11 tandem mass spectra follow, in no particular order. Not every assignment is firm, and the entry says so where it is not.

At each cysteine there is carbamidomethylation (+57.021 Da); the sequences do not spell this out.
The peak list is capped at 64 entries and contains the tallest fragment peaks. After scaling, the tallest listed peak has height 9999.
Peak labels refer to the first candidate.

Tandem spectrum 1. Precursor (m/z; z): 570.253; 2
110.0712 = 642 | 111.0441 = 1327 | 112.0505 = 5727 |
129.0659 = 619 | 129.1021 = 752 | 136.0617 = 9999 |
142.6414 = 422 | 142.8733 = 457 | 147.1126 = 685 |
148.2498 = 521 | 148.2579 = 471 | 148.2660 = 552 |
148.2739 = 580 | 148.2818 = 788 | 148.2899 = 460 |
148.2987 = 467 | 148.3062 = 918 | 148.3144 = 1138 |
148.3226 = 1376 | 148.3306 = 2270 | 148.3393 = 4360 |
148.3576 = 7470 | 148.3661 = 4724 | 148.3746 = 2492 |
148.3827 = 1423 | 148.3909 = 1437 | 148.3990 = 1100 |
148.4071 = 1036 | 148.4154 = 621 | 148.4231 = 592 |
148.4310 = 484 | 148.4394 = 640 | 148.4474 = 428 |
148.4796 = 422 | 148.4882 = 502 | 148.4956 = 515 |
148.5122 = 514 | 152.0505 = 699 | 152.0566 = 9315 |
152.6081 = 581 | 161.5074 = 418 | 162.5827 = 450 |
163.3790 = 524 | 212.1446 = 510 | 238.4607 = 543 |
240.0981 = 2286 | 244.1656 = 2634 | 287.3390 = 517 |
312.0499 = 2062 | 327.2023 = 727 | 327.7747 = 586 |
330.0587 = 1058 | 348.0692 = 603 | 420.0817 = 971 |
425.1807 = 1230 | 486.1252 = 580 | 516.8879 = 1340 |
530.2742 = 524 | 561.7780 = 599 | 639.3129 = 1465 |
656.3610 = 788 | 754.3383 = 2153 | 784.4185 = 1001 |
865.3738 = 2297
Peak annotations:
147.1126  y_1
244.1656  y_2
425.1807  y_3
639.3129  y_5
754.3383  y_6
129.1021  y_1-H2O
327.2023  y_3-H3PO4
656.3610  y_6-H3PO4
784.4185  y_7-H3PO4
865.3738  y_7-NH3
240.0981  b_2-H2O
Rank 1: EQQDTLT(ph)PK
How sure: 98%
Alternatives: nothing close
Order not fixed by the main ion series: E1-Q3, T5-L6

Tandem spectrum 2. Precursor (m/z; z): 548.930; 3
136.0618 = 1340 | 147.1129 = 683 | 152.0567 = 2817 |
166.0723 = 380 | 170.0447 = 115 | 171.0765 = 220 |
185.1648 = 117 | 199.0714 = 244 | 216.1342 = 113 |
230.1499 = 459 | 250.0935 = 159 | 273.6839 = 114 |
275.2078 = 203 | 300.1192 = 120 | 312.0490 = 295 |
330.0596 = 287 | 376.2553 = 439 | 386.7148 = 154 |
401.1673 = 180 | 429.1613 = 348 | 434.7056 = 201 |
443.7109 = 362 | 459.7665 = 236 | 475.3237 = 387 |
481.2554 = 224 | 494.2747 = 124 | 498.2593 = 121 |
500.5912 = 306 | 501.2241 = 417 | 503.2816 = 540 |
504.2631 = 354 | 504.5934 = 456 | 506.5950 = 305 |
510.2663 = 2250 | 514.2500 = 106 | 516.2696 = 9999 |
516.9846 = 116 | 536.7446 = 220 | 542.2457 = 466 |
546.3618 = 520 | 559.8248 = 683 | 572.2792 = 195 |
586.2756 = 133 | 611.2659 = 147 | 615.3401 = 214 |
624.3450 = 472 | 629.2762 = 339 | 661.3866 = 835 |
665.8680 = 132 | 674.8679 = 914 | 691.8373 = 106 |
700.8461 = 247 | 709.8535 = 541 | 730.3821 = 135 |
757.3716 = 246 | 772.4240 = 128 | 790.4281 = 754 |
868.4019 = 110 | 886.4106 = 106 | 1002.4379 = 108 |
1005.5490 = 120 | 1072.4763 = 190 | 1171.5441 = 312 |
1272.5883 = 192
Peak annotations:
147.1129  y_1
275.2078  y_2
376.2553  y_3
475.3237  y_4
546.3618  y_5
273.6839  y_5²⁺
661.3866  y_6
790.4281  y_7
459.7665  y_8²⁺
1005.5490  y_9
503.2816  y_9²⁺
559.8248  y_10²⁺
624.3450  y_11²⁺
674.8679  y_12²⁺
772.4240  y_7-H2O
386.7148  y_7-H2O²⁺
494.2747  y_9-H2O²⁺
615.3401  y_11-H2O²⁺
665.8680  y_12-H2O²⁺
730.3821  y_13-H2O²⁺
199.0714  b_2-H3PO4
300.1192  b_3-H3PO4
429.1613  b_4-H3PO4
542.2457  b_5-H3PO4
629.2762  b_6-H3PO4
757.3716  b_7-H3PO4
886.4106  b_8-H3PO4
443.7109  b_8-H3PO4²⁺
501.2241  b_9-H3PO4²⁺
1072.4763  b_10-H3PO4
536.7446  b_10-H3PO4²⁺
1171.5441  b_11-H3PO4
586.2756  b_11-H3PO4²⁺
1272.5883  b_12-H3PO4
700.8461  b_13-H3PO4²⁺
516.2696  precursor-H3PO4³⁺
216.1342  SK internal
230.1499  TK internal
Rank 1: S(ph)ETELSKEDAVTKK
How sure: 90%
Alternatives: SET(ph)ELSKEDAVTKK (confidence 5%)
Order not fixed by the main ion series: S1-E2

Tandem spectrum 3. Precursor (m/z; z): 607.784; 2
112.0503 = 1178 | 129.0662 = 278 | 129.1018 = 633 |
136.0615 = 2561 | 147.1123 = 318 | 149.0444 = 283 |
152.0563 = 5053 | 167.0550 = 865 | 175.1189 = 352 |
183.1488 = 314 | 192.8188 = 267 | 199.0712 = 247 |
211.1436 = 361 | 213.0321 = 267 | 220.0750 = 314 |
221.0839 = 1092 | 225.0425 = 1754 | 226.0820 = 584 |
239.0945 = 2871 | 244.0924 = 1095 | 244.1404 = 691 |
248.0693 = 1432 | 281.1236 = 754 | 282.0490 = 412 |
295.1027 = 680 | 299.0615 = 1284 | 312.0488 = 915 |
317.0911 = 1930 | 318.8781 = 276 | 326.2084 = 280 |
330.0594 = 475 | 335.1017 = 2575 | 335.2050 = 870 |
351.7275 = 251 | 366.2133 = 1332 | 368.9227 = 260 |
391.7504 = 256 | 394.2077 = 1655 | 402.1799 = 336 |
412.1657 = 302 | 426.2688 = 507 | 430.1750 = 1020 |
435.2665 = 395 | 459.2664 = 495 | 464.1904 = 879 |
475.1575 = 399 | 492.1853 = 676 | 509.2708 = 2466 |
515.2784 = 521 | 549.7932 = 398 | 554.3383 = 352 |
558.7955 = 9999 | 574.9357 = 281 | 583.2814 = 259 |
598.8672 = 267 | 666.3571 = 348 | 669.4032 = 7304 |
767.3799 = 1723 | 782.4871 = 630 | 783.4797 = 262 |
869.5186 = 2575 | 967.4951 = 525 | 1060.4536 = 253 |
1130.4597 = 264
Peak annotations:
175.1189  y_1
767.3799  y_6
967.4951  y_8
248.0693  b_2
335.1017  b_3
244.1404  y_2-H3PO4
459.2664  y_4-H3PO4
669.4032  y_6-H3PO4
335.2050  y_6-H3PO4²⁺
782.4871  y_7-H3PO4
391.7504  y_7-H3PO4²⁺
869.5186  y_8-H3PO4
435.2665  y_8-H3PO4²⁺
515.2784  y_9-H3PO4²⁺
317.0911  b_3-H2O
430.1750  b_4-H2O
220.0750  a_2
558.7955  precursor-H3PO4²⁺
183.1488  LP-CO internal
211.1436  LP internal
426.2688  PLSK internal
783.4797  y_7-H3PO4 isotope
Rank 1: SCSLPLSKS(ph)R
How sure: 80%
Alternatives: SCSLPLS(ph)KSR (confidence 15%)

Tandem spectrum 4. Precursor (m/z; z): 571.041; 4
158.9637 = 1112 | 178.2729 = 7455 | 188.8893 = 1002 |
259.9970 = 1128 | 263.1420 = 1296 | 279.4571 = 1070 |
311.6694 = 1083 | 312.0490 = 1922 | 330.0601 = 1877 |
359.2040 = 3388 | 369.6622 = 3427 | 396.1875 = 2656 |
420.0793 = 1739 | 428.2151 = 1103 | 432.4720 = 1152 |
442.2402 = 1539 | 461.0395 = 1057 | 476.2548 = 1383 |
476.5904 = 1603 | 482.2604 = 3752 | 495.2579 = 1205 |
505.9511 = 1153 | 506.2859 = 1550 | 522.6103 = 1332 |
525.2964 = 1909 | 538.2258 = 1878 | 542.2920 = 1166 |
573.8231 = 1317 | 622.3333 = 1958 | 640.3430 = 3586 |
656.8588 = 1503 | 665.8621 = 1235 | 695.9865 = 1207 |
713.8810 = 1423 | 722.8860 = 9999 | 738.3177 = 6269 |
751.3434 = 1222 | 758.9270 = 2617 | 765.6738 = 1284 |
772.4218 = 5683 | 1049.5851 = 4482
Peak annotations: -
Rank 1: unassigned

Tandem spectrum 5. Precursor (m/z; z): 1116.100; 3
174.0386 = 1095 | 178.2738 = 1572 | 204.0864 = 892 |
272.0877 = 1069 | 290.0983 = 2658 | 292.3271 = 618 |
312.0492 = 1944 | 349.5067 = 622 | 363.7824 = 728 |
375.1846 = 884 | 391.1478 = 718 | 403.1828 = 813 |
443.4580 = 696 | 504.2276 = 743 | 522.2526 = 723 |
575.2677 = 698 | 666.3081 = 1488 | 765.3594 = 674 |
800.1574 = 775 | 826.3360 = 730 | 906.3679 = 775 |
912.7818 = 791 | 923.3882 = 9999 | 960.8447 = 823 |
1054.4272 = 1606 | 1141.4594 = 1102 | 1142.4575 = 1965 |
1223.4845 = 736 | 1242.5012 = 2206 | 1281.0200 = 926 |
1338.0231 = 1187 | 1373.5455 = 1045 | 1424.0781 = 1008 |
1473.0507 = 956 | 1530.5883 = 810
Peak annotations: -
Rank 1: no confident match

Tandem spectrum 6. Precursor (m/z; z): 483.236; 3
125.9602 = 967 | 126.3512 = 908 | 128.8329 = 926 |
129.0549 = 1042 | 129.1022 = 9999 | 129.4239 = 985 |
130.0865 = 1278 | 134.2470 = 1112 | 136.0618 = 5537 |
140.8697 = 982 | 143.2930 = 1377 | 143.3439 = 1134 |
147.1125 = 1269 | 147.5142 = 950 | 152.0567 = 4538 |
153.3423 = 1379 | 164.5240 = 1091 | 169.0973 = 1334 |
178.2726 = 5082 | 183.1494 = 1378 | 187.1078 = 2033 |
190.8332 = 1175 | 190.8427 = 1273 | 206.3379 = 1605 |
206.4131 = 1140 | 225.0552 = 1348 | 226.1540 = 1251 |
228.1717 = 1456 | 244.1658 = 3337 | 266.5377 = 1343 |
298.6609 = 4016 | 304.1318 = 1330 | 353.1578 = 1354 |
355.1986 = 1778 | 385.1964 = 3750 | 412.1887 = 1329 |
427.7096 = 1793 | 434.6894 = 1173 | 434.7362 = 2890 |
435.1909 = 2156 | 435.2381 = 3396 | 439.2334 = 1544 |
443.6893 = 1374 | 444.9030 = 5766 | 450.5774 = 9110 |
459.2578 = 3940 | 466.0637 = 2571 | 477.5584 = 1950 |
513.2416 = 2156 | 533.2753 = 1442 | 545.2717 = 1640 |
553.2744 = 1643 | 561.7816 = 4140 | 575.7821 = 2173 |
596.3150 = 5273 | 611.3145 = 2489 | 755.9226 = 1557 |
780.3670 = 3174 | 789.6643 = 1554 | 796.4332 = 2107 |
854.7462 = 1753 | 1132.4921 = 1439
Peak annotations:
147.1125  y_1
244.1658  y_2
459.2578  y_4
596.3150  y_5
298.6609  y_5²⁺
355.1986  y_6²⁺
796.4332  y_7
228.1717  b_2
129.1022  y_1-H2O
130.0865  y_1-NH3
226.1540  y_2-H2O
561.7816  y_10-H3PO4²⁺
611.3145  y_11-H3PO4²⁺
450.5774  precursor-H3PO4³⁺
477.5584  precursor-NH3³⁺
353.1578  HSQ internal
Rank 1: KVS(ph)QESLHSQPK
How sure: 95%
Alternatives: KVSQES(ph)LHSQPK (confidence 5%)
Order not fixed by the main ion series: K1-V2, S3-E5, S9-Q10

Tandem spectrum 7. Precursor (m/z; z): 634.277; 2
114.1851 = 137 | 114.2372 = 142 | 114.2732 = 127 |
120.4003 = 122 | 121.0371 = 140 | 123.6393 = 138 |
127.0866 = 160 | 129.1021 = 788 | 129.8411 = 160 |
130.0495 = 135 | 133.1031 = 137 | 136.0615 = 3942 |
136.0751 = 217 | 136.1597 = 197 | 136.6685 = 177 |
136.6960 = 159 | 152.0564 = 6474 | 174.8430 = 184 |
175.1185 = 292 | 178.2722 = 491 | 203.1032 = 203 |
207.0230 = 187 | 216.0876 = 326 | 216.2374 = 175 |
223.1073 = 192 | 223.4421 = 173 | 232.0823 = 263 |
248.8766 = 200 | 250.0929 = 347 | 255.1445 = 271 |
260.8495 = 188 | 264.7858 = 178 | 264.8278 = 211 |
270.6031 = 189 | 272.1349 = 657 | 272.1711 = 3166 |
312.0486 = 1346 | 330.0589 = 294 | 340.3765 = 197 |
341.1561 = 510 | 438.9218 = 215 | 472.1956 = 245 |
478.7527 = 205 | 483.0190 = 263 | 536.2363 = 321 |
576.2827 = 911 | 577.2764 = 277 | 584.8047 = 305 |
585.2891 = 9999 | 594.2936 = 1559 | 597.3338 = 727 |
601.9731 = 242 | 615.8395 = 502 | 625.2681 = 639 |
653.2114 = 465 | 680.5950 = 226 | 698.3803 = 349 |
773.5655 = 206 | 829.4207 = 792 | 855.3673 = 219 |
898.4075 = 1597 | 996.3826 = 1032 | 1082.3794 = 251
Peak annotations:
175.1185  y_1
272.1711  y_2
597.3338  y_5
698.3803  y_6
829.4207  y_7
272.1349  b_2
996.3826  b_8
255.1445  y_2-NH3
341.1561  b_3-H3PO4
472.1956  b_4-H3PO4
653.2114  b_5-H2O
898.4075  b_8-H3PO4
585.2891  precursor-H3PO4²⁺
625.2681  precursor-H2O²⁺
Rank 1: RDS(ph)MTPVEPR
How sure: 99%
Alternatives: nothing close
Order not fixed by the main ion series: R1-D2, P6-E8

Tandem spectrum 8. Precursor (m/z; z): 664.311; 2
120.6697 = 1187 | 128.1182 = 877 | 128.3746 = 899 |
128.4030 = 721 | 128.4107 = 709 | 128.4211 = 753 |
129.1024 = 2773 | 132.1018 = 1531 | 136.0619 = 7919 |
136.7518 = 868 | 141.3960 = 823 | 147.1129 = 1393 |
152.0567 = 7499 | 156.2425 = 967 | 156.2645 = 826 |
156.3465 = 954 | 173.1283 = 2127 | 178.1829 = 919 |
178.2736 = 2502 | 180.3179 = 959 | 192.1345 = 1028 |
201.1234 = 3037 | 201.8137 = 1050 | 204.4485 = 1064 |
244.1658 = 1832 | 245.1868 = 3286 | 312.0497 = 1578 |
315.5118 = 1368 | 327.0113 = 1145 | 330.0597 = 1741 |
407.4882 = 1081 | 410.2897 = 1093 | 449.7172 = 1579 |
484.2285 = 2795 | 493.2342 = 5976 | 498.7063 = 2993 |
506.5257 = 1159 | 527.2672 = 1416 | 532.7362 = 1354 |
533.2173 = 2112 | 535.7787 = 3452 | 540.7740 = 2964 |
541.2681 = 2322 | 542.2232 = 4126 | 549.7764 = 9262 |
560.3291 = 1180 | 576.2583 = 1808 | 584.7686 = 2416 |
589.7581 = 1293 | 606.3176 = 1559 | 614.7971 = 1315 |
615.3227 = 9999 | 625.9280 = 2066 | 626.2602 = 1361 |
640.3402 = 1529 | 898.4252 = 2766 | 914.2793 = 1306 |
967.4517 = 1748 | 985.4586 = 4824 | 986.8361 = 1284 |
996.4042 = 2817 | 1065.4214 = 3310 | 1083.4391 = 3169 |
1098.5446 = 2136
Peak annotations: -
Rank 1: no confident match

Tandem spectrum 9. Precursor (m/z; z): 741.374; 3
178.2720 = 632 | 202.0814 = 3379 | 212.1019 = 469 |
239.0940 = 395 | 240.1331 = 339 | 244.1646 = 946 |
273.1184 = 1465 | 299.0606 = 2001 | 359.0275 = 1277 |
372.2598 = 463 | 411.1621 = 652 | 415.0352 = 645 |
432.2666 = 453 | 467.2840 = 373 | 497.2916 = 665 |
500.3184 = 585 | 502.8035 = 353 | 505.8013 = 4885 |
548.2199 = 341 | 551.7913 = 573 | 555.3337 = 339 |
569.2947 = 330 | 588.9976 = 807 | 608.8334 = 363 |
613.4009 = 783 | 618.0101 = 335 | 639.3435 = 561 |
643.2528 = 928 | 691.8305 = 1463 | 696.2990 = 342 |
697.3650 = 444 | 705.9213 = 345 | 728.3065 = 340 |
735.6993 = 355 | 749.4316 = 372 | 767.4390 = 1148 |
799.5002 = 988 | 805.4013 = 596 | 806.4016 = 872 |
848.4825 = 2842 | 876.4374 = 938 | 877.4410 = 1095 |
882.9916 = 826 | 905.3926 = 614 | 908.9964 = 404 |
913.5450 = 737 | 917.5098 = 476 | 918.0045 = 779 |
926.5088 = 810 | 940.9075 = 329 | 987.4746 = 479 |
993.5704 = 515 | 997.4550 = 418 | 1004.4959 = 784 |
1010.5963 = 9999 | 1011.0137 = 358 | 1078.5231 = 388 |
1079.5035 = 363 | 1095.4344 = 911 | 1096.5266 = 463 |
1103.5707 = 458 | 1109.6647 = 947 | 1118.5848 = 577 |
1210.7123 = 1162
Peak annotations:
244.1646  y_2
372.2598  y_3
500.3184  y_4
613.4009  y_5
799.5002  y_7
913.5450  y_8
1010.5963  y_9
505.8013  y_9²⁺
1109.6647  y_10
555.3337  y_10²⁺
1210.7123  y_11
705.9213  y_13²⁺
749.4316  y_14²⁺
848.4825  y_16²⁺
1011.0137  y_19²⁺
202.0814  b_2
273.1184  b_3
993.5704  y_9-NH3
497.2916  y_9-NH3²⁺
882.9916  y_17-H3PO4²⁺
926.5088  y_18-H3PO4²⁺
1095.4344  b_11-H2O
735.6993  precursor-NH3³⁺
212.1019  PN internal
639.3435  PNSVIQ internal
Rank 1: SNASS(ph)PTSSLTVPNSVIQKPK
How sure: 95%
Alternatives: nothing close
Order not fixed by the main ion series: S1-N2, S4-S5, P6-T7, S9-L10, S15-V16, P20-K21

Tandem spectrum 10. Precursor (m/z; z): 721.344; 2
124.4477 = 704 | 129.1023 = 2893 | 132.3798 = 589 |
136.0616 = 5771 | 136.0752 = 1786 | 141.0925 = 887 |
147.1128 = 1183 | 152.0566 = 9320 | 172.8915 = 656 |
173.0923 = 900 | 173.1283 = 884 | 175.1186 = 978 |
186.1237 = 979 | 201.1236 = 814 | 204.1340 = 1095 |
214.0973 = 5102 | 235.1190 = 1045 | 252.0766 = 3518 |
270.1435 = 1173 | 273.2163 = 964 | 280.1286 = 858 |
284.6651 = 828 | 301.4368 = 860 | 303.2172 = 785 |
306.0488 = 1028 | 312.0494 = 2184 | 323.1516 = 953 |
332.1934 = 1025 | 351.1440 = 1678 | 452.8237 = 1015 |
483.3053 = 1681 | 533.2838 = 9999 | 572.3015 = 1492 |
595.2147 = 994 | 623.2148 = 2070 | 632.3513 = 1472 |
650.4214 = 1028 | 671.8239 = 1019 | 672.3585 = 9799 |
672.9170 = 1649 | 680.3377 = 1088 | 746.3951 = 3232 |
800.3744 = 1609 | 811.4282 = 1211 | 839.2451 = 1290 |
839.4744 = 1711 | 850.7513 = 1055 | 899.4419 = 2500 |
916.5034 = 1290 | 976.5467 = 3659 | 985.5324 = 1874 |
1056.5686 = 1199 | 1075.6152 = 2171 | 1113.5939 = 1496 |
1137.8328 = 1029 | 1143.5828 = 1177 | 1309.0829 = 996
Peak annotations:
175.1186  y_1
533.2838  y_5
632.3513  y_6
746.3951  y_7
916.5034  y_9
201.1236  b_2
1056.5686  y_11-H3PO4
1143.5828  y_12-H3PO4
572.3015  y_12-H3PO4²⁺
270.1435  b_3-H2O
811.4282  b_9-H3PO4
173.1283  a_2
672.3585  precursor-H3PO4²⁺
Rank 1: LSSAS(ph)GLNVPGGFR
How sure: 95%
Alternatives: nothing close
Order not fixed by the main ion series: L1-S2, S3-S5, G6-L7, P10-F13

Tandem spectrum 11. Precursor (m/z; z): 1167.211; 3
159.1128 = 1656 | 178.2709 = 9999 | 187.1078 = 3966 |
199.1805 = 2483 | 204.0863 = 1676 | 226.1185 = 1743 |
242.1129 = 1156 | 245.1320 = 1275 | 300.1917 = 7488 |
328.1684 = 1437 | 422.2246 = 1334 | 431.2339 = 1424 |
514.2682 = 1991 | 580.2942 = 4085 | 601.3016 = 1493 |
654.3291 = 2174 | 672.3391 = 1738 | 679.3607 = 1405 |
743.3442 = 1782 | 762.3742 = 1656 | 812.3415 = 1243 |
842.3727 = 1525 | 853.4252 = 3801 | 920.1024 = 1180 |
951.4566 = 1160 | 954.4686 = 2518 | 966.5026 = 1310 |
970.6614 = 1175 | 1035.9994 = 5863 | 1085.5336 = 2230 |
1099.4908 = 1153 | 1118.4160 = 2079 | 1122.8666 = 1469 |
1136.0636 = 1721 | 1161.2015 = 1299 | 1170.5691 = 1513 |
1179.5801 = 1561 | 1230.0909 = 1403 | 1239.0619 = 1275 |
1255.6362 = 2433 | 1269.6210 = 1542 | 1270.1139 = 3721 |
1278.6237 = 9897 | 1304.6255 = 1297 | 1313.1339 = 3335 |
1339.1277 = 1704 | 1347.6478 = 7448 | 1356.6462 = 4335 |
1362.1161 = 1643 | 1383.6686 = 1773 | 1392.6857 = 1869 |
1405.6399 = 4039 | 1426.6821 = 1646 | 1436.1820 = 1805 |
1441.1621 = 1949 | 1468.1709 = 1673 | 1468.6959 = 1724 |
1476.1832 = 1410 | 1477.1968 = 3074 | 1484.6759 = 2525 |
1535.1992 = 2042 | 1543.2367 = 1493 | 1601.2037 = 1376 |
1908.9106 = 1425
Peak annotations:
422.2246  y_4
580.2942  y_6
679.3607  y_7
853.4252  y_9
966.5026  y_10
1255.6362  y_13
1392.6857  y_14
954.4686  y_19²⁺
1035.9994  y_20²⁺
1085.5336  y_21²⁺
1136.0636  y_22²⁺
1179.5801  y_23²⁺
1230.0909  y_24²⁺
1278.6237  y_25²⁺
1362.1161  y_26²⁺
1405.6399  y_27²⁺
1441.1621  y_28²⁺
1484.6759  y_29²⁺
1535.1992  y_30²⁺
187.1078  b_2
300.1917  b_3
431.2339  b_4
1170.5691  y_23-H2O²⁺
1269.6210  y_25-H2O²⁺
1270.1139  y_25-NH3²⁺
1313.1339  y_26-H3PO4²⁺
1356.6462  y_27-H3PO4²⁺
514.2682  b_5-H2O
601.3016  b_6-H2O
672.3391  b_7-H2O
159.1128  a_2
1161.2015  precursor-H2O³⁺
245.1320  LM internal
Rank 1: SVLMTSASS(ph)PTSTVYSNSLNHSTTLSSVGTSTSK
How sure: 90%
Alternatives: nothing close
Order not fixed by the main ion series: S1-V2, S16-N20, S22-T24, G29-T30, S31-K34

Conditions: Species listed for the study: Saccharomyces cerevisiae and Homo sapiens. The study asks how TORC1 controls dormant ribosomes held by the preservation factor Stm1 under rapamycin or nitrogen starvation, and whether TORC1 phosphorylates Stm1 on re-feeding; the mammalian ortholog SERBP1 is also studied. These spectra were measured on Orbitrap Fusion Lumos.